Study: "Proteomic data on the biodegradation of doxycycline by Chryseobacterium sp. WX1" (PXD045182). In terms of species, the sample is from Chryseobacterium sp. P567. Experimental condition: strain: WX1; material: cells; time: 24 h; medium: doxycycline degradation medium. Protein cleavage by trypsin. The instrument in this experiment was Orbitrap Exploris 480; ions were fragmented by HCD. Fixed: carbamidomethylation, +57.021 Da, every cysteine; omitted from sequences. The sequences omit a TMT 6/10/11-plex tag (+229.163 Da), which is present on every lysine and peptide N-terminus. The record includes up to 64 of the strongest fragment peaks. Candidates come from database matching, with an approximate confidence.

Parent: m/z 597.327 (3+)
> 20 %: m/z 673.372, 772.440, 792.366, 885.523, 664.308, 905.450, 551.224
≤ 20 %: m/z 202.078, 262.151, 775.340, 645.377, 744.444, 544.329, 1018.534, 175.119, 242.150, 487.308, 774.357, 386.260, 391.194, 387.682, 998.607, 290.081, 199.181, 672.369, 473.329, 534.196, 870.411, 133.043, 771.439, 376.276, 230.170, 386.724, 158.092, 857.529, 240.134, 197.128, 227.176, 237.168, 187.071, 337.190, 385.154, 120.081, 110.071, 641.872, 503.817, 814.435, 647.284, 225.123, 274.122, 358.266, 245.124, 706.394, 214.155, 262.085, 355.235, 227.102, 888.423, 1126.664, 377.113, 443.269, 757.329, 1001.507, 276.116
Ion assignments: 175.119 (y1 +R) | 262.151 (y2 +S) | 391.194 (y3 +E) | 551.224 (y4 +C) | 276.116 (y4²⁺) | 664.308 (y5 +L) | 792.366 (y6 +Q) | 905.450 (y7 +L) | 1018.534 (y8 +L) | 386.260 (b2 +GV) | 487.308 (b3 +T) | 544.329 (b4 +G) | 673.372 (b5 +E) | 772.440 (b6 +V) | 885.523 (b7 +L) | 998.607 (b8 +L) | 1126.664 (b9 +Q) | 158.092 (y1-NH3) | 245.124 (y2-NH3) | 534.196 (y4-NH3) | 647.284 (y5-NH3) | 774.357 (y6-H2O) | 775.340 (y6-NH3) | 387.682 (y6-H2O²⁺) | 888.423 (y7-NH3) | 1001.507 (y8-NH3) | 358.266 (a2) | 645.377 (a5) | 744.444 (a6) | 857.529 (a7) | 187.071 (internal GE) | 199.181 (internal LL-CO) | 214.155 (internal LQ-CO) | 227.176 (internal LL) | 242.150 (internal LQ) | 262.085 (internal CE-CO) | 274.122 (internal LC) | 290.081 (internal CE) | 355.235 (internal LLQ) | 377.113 (internal CES) | 133.043 (imm. C(cam)) | 230.170 (whole tag)
Leading candidate: GVTGEVLLQLCESR, probability 99%
Mods: only the fixed ones
Elemental formula: C73[13C]4H133N20[15N]O25S
Monoisotopic mass: 1788.9607 Da
Explained intensity: 88%
Bonds covered: 12 of 13
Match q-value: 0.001
Neutral mass: 1788.959 Da
Residues the ladder does not order: G1-V2